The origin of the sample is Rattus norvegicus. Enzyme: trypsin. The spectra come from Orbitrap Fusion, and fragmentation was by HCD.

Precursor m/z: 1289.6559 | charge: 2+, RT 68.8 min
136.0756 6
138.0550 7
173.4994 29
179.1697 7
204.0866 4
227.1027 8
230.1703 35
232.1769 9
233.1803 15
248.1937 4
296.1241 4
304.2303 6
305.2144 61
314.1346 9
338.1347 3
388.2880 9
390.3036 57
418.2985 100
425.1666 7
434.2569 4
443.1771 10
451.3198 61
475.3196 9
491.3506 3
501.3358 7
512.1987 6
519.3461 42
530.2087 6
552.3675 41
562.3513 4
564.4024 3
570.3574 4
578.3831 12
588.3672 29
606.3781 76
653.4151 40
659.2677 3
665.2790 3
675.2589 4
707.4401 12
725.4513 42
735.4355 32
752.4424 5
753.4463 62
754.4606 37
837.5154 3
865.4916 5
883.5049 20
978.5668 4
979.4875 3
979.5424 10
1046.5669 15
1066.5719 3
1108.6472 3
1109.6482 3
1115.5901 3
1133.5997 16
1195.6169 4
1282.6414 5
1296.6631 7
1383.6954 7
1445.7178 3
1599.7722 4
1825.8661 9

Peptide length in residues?
Its length is 17 residues.

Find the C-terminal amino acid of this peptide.
K (lysine).

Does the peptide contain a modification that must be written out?
Yes, it carries a TMTpro tag on the N-terminus and a TMTpro tag on K17.

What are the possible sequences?
(+304.21)-ITSFPESESYSYETTTK(+304.21) (confidence 99%)

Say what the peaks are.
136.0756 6 Imm-Y
138.0550 7 ?
173.4994 29 ?
179.1697 7 ?
204.0866 4 ?
227.1027 8 int PE
230.1703 35 ?
232.1769 9 ?
233.1803 15 ?
248.1937 4 ?
296.1241 4 int PES-H2O
304.2303 6 ?
305.2144 61 whole tag
314.1346 9 int PES
338.1347 3 int SYS
388.2880 9 ?
390.3036 57 a1
418.2985 100 b1
425.1666 7 ?
434.2569 4 ?
443.1771 10 int PESE
451.3198 61 y1
475.3196 9 ?
491.3506 3 a2
501.3358 7 b2-H2O
512.1987 6 ?
519.3461 42 b2
530.2087 6 int PESES
552.3675 41 y2
562.3513 4 ?
564.4024 3 ?
570.3574 4 ?
578.3831 12 a3
588.3672 29 b3-H2O
606.3781 76 b3
653.4151 40 y3
659.2677 3 ?
665.2790 3 ?
675.2589 4 ?
707.4401 12 ?
725.4513 42 a4
735.4355 32 b4-H2O
752.4424 5 ?
753.4463 62 b4
754.4606 37 y4
837.5154 3 ?
865.4916 5 y5-H2O
883.5049 20 y5
978.5668 4 ?
979.4875 3 ?
979.5424 10 b6
1046.5669 15 y6
1066.5719 3 b7
1108.6472 3 ?
1109.6482 3 ?
1115.5901 3 y7-H2O
1133.5997 16 y7
1195.6169 4 b8
1282.6414 5 b9
1296.6631 7 y8
1383.6954 7 y9
1445.7178 3 b10
1599.7722 4 y11
1825.8661 9 y13

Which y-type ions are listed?
y1, y2, y3, y4, y5, y6, y7, y8, y9, y11 and y13.